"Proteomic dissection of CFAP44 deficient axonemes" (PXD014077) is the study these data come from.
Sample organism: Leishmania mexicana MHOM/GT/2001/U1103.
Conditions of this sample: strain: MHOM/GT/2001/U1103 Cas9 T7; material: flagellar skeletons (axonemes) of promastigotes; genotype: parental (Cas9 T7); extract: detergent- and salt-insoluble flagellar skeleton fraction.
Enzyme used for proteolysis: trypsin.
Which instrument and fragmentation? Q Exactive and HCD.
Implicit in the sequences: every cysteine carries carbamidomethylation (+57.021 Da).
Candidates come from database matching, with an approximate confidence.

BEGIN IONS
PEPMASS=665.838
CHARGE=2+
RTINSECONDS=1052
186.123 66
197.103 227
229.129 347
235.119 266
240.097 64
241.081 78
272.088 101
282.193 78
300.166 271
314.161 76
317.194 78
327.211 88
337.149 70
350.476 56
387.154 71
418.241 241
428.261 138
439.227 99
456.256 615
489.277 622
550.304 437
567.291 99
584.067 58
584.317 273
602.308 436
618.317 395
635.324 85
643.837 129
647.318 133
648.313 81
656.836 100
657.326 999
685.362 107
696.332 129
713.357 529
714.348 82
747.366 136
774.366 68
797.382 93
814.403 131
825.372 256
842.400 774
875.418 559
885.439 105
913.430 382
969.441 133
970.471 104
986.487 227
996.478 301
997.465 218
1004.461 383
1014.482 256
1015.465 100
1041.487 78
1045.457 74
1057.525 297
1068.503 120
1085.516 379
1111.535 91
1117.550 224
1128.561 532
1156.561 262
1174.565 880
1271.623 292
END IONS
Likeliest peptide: RGIEQEEATAAR, 99%
Modifications: none
Chemical formula: C53H91N19O21
Explained intensity: 78%
Bond coverage: 11 of 11
Source protein: Uncharacterized protein (LMXM_08_29_0350, E9AM44)
Order taken from the database: none
Peaks accounted for: parent-NH3(2+) = 657.326, y11 = 1174.565, b7 = 842.400, y5 = 489.277, b4 = 456.256, y8 = 875.418, a11 = 1128.561, b6 = 713.357, y6 = 618.317, y9 = 1004.461, b8 = 913.430, b10 = 1085.516, y2-NH3 = 229.129, b9-H2O = 996.478, a10 = 1057.525, b5 = 584.317, y3-NH3 = 300.166, b11 = 1156.561, b7-NH3 = 825.372, b9 = 1014.482, y4 = 418.241, b2-NH3 = 197.103, a9 = 986.487, y10 = 1117.550, b9-NH3 = 997.465, a4 = 428.261, y7 = 747.366, a7 = 814.403, b6-NH3 = 696.332, b10-NH3 = 1068.503, a6 = 685.362, a8 = 885.439, parent-H2O(2+) = 656.836, b5-NH3 = 567.291, b4-NH3 = 439.227, b3 = 327.211, y3 = 317.194